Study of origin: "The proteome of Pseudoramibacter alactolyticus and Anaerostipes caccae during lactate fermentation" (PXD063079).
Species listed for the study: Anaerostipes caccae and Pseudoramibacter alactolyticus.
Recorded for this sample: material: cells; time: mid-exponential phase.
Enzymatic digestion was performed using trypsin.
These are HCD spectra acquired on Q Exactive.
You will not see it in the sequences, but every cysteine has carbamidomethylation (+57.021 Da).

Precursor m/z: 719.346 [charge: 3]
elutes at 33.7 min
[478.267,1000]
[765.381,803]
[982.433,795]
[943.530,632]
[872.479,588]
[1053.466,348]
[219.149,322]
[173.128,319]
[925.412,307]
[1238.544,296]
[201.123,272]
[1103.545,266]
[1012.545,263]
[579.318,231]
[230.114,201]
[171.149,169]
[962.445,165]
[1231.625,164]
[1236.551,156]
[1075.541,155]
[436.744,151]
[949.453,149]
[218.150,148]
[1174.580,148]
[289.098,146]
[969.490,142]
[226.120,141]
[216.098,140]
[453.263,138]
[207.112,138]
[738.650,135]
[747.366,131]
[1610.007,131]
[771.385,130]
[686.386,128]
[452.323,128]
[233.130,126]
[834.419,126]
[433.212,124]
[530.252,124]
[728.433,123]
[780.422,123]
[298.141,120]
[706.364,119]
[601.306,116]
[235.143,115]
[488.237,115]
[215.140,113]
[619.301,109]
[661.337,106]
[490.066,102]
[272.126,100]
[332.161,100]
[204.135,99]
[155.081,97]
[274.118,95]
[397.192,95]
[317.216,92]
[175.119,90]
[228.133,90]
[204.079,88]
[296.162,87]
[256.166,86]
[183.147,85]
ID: KPLLEFSGACAGCGETPYAK [firm]
Modifications: only the fixed ones | Cleavages seen: 11 of 19 | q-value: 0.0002 | From protein: Pyruvate:ferredoxin oxidoreductase (nifJ, B0MBA7) | Location: 808-827 | Species: Anaerostipes caccae
What each peak is: 201.123 (y(2)-NH3), 216.098 (internal SGA), 218.150 (y(2)), 289.098 (internal GAC), 332.161 (internal PYA), 433.212 (internal TPYA), 436.744 (b(8)²⁺), 452.323 (b(4)), 478.267 (y(4)), 579.318 (y(5)), 728.433 (b(6)), 747.366 (y(7)-H2O), 765.381 (y(7)), 872.479 (b(8)), 925.412 (y(8)), 943.530 (b(9)), 982.433 (y(9)), 1053.466 (y(10)), 1103.545 (b(10)), 1174.580 (b(11)), 1231.625 (b(12))